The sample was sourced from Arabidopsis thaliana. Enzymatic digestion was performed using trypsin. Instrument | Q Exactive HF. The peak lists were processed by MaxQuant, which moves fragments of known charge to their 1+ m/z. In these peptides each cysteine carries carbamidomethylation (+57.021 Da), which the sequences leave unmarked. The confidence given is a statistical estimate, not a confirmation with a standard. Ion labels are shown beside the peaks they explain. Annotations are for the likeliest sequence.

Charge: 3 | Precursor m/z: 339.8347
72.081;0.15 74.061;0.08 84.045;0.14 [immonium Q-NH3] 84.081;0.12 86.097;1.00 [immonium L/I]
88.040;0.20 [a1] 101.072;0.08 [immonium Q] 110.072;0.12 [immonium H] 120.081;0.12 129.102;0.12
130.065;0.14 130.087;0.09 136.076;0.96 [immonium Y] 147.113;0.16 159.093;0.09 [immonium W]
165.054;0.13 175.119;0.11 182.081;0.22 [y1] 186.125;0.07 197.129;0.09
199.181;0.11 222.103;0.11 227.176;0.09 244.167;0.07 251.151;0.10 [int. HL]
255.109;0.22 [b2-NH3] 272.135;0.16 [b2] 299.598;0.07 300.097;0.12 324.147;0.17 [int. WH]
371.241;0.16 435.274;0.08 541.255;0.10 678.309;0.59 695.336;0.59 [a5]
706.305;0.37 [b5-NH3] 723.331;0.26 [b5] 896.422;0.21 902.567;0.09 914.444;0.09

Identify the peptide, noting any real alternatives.
DRQWHLY
Probability correct: 90%

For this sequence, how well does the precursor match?
m/z calculated: 339.8349. Resulting error: -0.5 ppm.